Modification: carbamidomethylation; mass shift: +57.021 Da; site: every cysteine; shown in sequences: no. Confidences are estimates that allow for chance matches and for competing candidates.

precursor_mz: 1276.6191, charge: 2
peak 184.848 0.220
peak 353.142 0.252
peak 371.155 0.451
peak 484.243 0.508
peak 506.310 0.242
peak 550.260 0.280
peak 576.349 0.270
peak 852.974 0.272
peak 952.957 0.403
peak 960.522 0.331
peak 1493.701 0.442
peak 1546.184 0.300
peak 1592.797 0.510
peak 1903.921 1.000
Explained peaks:
m/z 960.522: y8
m/z 1493.701: y12
m/z 1592.797: y13 +V
m/z 1903.921: y16 +PDV
m/z 371.155: b4-H2O
m/z 484.243: b5-H2O
Possible identities:
  DVSSLFPDVVNCMQTDNLELKK, probability 60%
Precursor neutral mass: 2551.224 Da

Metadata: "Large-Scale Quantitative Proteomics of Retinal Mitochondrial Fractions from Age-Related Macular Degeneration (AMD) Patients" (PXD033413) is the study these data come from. Species: Homo sapiens. The protein sample was treated with trypsin for digestion. Instrument | Orbitrap Fusion Lumos.